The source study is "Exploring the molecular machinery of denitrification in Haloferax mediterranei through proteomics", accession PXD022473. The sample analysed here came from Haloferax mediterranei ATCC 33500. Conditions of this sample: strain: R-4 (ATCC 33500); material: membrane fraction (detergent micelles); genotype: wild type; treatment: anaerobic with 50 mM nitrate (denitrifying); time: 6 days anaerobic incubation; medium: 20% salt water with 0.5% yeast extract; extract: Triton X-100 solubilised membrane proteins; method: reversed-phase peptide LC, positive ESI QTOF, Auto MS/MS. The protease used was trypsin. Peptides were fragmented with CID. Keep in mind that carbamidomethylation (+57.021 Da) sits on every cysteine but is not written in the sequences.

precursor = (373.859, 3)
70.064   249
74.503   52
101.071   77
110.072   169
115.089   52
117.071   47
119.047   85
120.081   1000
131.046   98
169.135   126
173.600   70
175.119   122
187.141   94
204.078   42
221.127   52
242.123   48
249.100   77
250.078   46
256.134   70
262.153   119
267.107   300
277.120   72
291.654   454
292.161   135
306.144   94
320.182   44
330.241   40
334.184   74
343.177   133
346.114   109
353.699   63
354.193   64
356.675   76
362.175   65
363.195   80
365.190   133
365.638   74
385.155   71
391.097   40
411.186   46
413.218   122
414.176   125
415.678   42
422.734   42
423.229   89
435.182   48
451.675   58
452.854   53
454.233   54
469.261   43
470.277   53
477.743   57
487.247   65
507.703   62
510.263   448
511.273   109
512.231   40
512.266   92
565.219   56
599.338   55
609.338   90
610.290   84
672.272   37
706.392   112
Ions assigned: immonium P at 70.06, immonium H at 110.07, immonium F at 120.08, y_1 at 175.12, internal EH-H2O at 249.10, y_2 at 262.15, internal EH at 267.11, b_2 at 277.12, y_6++ at 353.70, y_3 at 363.20, y_7-H2O++ at 413.22, b_3 at 414.18, y_8-H2O++ at 477.74, y_4 at 510.26, y_5 at 609.34, b_5 at 610.29, y_6 at 706.39
Best candidate: FEHPVFTSR (almost certain, 99%)
Formula: C52H74N14O14; Theoretical neutral mass: 1118.5509 Da; Share of listed intensity explained: 48%; Bonds covered: 7 of 8; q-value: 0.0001; From protein: Acylaminoacyl-peptidase (yuxL, I3R363); Species: Haloferax mediterranei; Precursor neutral mass: 1118.555 Da; Residues whose order the peaks leave open: F1-E2